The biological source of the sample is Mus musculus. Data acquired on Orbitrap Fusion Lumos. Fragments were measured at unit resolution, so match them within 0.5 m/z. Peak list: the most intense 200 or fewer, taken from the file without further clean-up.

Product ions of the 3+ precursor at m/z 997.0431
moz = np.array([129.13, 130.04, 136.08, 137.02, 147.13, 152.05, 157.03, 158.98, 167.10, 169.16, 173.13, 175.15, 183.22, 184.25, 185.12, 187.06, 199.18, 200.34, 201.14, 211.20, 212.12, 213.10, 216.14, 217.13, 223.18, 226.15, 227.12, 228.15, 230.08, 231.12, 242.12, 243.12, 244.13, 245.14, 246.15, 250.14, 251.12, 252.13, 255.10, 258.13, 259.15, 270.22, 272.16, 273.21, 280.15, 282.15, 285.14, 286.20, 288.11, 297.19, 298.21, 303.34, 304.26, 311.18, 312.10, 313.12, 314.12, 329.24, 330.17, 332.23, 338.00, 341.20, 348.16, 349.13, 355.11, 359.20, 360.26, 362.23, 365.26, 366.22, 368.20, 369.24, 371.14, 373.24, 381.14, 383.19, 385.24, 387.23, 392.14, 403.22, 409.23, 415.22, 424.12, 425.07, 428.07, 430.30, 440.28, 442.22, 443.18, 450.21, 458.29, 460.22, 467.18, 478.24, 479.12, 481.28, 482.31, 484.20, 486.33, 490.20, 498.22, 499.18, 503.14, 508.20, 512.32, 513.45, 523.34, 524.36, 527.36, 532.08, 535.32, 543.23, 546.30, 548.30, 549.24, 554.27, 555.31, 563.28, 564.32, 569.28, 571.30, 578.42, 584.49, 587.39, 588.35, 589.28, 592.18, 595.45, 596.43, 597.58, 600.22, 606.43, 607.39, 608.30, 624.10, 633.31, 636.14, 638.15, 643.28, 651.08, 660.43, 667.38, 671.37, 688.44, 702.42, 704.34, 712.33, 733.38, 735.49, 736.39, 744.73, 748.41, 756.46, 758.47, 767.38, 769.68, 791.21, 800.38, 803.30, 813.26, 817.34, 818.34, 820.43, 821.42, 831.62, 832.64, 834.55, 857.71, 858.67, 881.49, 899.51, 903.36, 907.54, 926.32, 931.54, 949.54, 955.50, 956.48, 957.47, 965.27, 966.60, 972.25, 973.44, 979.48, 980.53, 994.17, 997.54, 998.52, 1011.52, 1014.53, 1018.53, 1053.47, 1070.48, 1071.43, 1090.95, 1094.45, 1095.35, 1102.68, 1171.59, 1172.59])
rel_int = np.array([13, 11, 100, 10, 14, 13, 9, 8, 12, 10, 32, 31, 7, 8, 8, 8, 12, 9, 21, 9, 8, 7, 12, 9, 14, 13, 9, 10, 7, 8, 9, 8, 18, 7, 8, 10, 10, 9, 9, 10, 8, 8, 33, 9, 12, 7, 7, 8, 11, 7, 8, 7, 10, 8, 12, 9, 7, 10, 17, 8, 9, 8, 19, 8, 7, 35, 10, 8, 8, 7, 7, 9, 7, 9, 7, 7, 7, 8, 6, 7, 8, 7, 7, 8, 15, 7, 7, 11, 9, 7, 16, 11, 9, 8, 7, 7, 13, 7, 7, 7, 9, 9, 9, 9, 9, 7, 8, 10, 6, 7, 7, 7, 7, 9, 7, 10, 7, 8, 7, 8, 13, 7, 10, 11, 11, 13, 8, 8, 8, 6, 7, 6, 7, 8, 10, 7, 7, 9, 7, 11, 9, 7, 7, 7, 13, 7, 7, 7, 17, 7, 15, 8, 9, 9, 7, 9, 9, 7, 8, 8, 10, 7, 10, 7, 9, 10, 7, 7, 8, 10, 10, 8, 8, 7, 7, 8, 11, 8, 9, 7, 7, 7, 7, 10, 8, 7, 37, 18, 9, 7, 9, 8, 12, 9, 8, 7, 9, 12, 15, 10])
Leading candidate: SISQSS[Phospho]TDSYSSAASYTDS[Phospho]SDDEVSPR (very low, 10%) / SISQSSTDSYSSAASYT[Phospho]DS[Phospho]SDDEVSPR (very low, 5%) / SISQSS[Phospho]TDSYSSAASYTDSS[Phospho]DDEVSPR (very low, 5%) / SISQSSTDSYSSAASYT[Phospho]DSS[Phospho]DDEVSPR (very low, 5%)
Peak identities under the best match:
136.08,imm. Y
173.13,a2
175.15,y1
201.14,b2
272.16,y2
288.11,b3
341.20,y3-H2O
359.20,y3
360.26,y3 isotope
440.28,y4-H2O
458.29,y4
587.39,y5
702.42,y6
800.38,y7-NH3
817.34,y7
1071.43,y9